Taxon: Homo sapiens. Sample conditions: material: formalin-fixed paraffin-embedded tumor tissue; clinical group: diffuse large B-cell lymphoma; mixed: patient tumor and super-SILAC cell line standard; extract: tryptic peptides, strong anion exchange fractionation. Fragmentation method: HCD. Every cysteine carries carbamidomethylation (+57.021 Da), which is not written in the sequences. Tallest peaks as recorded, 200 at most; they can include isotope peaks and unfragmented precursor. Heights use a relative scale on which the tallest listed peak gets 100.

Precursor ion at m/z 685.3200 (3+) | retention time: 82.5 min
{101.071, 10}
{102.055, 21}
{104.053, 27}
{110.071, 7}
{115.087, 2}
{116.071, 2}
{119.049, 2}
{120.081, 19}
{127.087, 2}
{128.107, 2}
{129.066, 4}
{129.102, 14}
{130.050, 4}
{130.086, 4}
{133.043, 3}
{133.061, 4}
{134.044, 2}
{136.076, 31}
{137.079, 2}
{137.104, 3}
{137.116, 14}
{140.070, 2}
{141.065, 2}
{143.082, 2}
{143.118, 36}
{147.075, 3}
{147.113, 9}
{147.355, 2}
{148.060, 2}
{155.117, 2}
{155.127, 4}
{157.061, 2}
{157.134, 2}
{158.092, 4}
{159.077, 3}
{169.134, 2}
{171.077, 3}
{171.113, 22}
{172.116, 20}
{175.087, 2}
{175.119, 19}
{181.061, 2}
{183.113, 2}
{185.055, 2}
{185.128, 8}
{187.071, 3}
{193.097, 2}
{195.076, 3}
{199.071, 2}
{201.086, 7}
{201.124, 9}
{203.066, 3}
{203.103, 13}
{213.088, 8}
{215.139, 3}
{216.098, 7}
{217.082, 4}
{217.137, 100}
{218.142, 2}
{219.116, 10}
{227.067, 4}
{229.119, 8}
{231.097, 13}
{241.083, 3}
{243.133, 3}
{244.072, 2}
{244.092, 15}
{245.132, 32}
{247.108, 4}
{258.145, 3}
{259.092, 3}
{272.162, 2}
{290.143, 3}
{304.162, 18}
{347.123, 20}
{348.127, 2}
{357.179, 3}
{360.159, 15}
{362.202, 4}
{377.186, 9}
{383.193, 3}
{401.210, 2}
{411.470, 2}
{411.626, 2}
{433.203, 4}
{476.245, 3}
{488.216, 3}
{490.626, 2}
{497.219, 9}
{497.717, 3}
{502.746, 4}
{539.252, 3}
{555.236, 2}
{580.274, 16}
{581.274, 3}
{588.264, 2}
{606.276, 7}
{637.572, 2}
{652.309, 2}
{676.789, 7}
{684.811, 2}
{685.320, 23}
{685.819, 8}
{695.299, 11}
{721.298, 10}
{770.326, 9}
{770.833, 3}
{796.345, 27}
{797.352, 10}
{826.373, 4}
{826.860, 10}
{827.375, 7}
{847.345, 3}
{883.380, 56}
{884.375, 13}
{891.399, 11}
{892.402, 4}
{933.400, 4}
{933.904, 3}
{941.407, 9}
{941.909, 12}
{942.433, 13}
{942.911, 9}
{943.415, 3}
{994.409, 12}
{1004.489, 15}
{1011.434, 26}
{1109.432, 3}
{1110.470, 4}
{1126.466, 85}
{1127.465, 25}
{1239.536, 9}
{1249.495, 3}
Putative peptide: [+42.0106]-EGVLDKMLDQSTDFEER, 95%; EGVLDK[+42.0106]MLDQSTDFEER, 5%
Positional isomers that this scan does not fully resolve.
PTMs: acetylation on the N-terminus | Elemental formula: C86H136N22O34S | Matched intensity: 40% | Bonds covered: 10 of 16 | Residues whose order the peaks leave open: E1-M7
Fragment matches for the leading candidate:
y1 +R	175.119
y2 +E	304.162
y3 +E	433.203
y4 +F	580.274
y5 +D	695.299
y6 +T	796.345
y7 +S	883.380
y8 +Q	1011.434
y9 +D	1126.466
y10 +L	1239.536
y1-NH3	158.092
y8-NH3	994.409
y8-H2O++	497.219
y9-NH3	1109.432
y11-H2O++	676.789
a2	201.086
p+++	685.320
int LDQ	357.179
int MLD	360.159
int MLDQ	488.216
Imm-Q	101.071
Imm-E	102.055
Imm-M	104.053
Imm-F	120.081
y8-H2O++ iso1	497.717
y4 iso1	581.274
y6 iso1	797.352
y7 iso1	884.375
y9 iso1	1127.465